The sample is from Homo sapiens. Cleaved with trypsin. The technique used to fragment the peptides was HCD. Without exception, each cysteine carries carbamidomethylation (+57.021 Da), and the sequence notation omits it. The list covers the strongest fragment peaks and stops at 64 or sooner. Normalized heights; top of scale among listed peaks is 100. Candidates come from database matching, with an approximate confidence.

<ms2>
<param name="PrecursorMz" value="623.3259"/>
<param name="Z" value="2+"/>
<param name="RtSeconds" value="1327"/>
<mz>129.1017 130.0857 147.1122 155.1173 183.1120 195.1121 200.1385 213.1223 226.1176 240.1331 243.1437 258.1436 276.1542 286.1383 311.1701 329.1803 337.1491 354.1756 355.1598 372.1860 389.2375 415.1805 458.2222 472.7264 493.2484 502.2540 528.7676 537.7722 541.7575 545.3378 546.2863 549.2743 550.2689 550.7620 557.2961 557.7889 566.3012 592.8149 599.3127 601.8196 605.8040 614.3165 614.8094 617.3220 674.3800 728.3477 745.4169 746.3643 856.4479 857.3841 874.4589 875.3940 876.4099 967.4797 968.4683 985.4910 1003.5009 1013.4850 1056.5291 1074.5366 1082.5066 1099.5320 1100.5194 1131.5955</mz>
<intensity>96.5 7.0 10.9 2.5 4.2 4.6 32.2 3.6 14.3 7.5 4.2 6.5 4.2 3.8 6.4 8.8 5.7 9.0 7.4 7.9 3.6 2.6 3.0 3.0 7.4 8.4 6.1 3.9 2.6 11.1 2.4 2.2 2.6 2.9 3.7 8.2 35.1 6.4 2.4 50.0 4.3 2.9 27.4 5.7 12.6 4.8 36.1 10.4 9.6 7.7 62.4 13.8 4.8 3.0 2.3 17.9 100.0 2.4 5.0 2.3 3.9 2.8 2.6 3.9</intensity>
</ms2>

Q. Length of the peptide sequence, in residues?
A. A total of 10 residues.

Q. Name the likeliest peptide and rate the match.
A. (carb)-AKEEAERLEK
Conf.: firm, 99%

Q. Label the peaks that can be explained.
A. 147.1122 -> y1+; 276.1542 -> y2+; 389.2375 -> y3+; 545.3378 -> y4+; 674.3800 -> y5+; 745.4169 -> y6+; 874.4589 -> y7+; 1003.5009 -> y8+; 502.2540 -> y8++; 1131.5955 -> y9+; 566.3012 -> y9++; 243.1437 -> b2+; 372.1860 -> b3+; 1099.5320 -> b9+; 550.2689 -> b9++; 129.1017 -> y1-H2O+; 130.0857 -> y1-NH3+; 258.1436 -> y2-H2O+; 329.1803 -> y5-NH3++; 856.4479 -> y7-H2O+; 985.4910 -> y8-H2O+; 493.2484 -> y8-H2O++; 557.2961 -> y9-H2O++; 557.7889 -> y9-NH3++; 226.1176 -> b2-NH3+; 354.1756 -> b3-H2O+; 355.1598 -> b3-NH3+; 1082.5066 -> b9-NH3+; 541.7575 -> b9-NH3++; 614.3165 -> p-H2O++; 614.8094 -> p-NH3++; 458.2222 -> KEEA internal

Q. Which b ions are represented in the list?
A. b2, b3 and b9.

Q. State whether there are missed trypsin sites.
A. 2 found, after K2 and R7.

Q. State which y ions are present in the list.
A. y1, y2, y3, y4, y5, y6, y7, y8 and y9.

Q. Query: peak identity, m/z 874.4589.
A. The peak at m/z 874.4589 comes from y7+, that is, the last 7 residues (EAERLEK), charge 1+.